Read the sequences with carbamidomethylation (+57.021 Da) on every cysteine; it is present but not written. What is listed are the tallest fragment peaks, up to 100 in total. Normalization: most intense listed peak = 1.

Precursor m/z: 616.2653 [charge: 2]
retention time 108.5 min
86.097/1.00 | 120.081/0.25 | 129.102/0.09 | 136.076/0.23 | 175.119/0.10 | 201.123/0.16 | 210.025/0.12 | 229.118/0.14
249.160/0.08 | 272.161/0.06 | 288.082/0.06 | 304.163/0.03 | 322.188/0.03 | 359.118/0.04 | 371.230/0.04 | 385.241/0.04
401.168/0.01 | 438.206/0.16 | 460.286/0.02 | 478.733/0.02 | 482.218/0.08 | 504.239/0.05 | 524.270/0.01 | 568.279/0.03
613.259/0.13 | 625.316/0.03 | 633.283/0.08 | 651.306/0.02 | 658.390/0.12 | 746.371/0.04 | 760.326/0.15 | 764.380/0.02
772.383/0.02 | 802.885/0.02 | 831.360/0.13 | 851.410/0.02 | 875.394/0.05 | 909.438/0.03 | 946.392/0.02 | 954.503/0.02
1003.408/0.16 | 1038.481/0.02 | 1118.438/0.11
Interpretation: IDGDAFMCFR
Conf.: 99%
Next best: -
Elemental formula: C53H78N14O16S2
Monoisotopic mass: 1230.5162 Da
Error: -0.1 ppm
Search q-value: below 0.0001
From protein: DUF19 domain-containing protein (CELE_F55B11.3, O17893)
Species: Caenorhabditis elegans
Measured neutral mass: 1230.516 Da
Order taken from the database: none
What each peak is:
175.12	y(1) +R
322.19	y(2) +F
482.22	y(3) +C
613.26	y(4) +M
760.33	y(5) +F
831.36	y(6) +A
946.39	y(7) +D
1003.41	y(8) +G
1118.44	y(9) +D
229.12	b(2) +ID
401.17	b(4) +GD
201.12	a(2)
288.08	DGD internal
359.12	DGDA internal
86.10	imm(L/I)
120.08	imm(F)

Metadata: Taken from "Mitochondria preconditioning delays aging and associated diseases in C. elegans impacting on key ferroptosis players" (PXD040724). In terms of species, the sample is from Caenorhabditis elegans. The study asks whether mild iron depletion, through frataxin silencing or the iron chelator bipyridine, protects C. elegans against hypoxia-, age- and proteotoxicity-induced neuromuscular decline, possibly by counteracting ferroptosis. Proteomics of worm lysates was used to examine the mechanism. The sample: material: whole worms; extract: tryptic digest of worm lysate. The proteins were cleaved with trypsin. Analysis was carried out on Q Exactive.